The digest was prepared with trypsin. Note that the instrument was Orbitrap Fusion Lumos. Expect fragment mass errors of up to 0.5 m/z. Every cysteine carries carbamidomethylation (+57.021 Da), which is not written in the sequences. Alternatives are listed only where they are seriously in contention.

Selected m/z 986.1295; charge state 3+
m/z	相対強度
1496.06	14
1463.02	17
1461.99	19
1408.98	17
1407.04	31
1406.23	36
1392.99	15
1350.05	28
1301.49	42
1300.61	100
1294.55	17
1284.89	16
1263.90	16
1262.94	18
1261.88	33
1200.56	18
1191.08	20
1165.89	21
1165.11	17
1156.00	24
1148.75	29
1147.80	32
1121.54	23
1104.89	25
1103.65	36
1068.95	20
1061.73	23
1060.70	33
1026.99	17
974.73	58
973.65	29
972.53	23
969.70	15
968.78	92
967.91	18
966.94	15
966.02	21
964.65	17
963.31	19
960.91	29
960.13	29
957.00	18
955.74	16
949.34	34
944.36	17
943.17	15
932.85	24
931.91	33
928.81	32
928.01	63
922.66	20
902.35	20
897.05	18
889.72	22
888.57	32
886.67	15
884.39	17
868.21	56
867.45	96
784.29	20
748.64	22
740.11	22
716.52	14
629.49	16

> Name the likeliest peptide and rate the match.
LEEWASSQTASSLASFNSGDGDVEEVLK
Certainty: secure

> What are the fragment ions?
629.49 b5 | 716.52 y6 or b6 | 748.64 y14 2+ | 784.29 y15 2+ | 884.39 y17 2+ | 888.57 y8 | 889.72 y8 iso1 | 949.34 b18 2+ | 963.31 y19 2+ | 968.78 b19-H2O 2+ | 1060.70 y10 | 1061.73 y10 iso1 | 1103.65 b10 | 1147.80 y11 | 1200.56 y24 2+ | 1261.88 y12 | 1262.94 y12 iso1 | 1408.98 y13 | 1461.99 b14 | 1463.02 b14 iso1 | 1496.06 y14